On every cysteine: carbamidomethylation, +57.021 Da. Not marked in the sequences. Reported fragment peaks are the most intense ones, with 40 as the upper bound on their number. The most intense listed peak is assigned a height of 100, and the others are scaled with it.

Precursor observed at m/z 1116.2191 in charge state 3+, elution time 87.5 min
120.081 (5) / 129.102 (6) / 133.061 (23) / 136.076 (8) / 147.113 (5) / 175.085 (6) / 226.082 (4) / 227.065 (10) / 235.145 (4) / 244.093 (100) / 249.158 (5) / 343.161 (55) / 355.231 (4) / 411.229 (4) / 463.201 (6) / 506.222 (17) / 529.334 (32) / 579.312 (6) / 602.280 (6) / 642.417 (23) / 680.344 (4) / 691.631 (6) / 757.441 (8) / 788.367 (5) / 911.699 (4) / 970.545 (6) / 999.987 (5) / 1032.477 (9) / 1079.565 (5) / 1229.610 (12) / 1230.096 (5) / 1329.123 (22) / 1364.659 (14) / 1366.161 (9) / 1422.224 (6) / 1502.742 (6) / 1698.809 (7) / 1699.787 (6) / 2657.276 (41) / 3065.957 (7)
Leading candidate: DQVYLASLETLDN(+0.98)GKPYSMSYNVDLPTAIK (probable, 85%); none of these (outside chance, 15%)
Modifications: deamidation on N13
Theoretical neutral mass: 3345.6326 Da
Mass error: +0.8 ppm
Share of listed intensity explained: 68%
Cleavages seen: 12 of 29
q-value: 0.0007
Observed mass: 3345.635 Da
Residues the ladder does not order: D1-Q2, S7-D12, N13-K15, P16-Y21, N22-V23, P26-I29
Matched peaks:
ion	m/z
y1+	147.113
y5+	529.334
y6+	642.417
y7+	757.441
y9+	970.545
y15+	1698.809
y18++	999.987
y24+	2657.276
y25++	1364.659
y27++	1502.742
b2+	244.093
b3+	343.161
b4+	506.222
y1-H2O+	129.102
b2-H2O+	226.082
b2-NH3+	227.065
b5-NH3+	602.280
Imm-Y	136.076

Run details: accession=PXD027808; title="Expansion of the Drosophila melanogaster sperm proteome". Species sampled: Drosophila melanogaster. Sperm in LDS buffer with reducing agent, 1D SDS-PAGE, in-gel trypsin digestion; nano C18 EASY-spray column, 120 min acetonitrile gradient; Q Exactive, data-dependent Top 20 MS/MS. Conditions of this sample: strain: w1118; material: sperm from seminal vesicles; time: 7 days old; medium: cornmeal medium. The peptides result from digestion with trypsin. Instrument of acquisition: Q Exactive.